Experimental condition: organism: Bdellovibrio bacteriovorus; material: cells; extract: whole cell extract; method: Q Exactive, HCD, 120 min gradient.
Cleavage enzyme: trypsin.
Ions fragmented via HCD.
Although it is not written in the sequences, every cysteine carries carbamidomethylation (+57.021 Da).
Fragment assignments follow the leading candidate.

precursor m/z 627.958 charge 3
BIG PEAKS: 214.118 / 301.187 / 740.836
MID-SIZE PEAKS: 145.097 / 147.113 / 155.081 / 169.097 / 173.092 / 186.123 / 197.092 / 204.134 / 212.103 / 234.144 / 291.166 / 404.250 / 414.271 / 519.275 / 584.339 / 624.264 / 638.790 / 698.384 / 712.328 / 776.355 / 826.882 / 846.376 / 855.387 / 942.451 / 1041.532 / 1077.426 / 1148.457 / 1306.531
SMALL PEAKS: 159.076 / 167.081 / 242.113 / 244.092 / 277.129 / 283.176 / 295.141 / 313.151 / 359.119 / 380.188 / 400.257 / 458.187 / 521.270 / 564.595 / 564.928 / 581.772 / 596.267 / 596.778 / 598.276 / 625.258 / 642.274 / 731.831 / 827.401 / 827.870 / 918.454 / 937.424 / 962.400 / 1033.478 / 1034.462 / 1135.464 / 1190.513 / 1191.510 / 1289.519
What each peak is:
ion	m/z
a2	145.097
y1	147.113
b2-H2O	155.081
int(TG)	159.076
b2	173.092
b3-H2O	212.103
y2	234.144
int(NE)	244.092
y3	291.166
b4-H2O	313.151
int(NED)	359.119
y4	404.250
y5	519.275
y11²⁺	581.772
b12²⁺	596.267
y12²⁺	638.790
y13²⁺	712.328
y14-H2O²⁺	731.831
y14²⁺	740.836
y15²⁺	776.355
y16²⁺	826.882
y17-H2O²⁺	846.376
y17²⁺	855.387
y9	918.454
y10	1033.478
Plausible peptides: {"ATGTAGFNEDRAGDDLGSK": 0.99}
Chemical formula: C76H120N24O32 | Intensity explained: 44% | Bonds covered: 15 of 18 | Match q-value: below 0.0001 | Order not shown by the fragments: A1-T2, R11-A12, G13-D14
Further peaks fit a co-eluting peptide: VNVDENPSVPGK, 2+, precursor 627.82. Ions: y2 204.134, b2 214.118, y3 301.187, y4 400.257, y6 584.339, y7 698.384, y9 942.451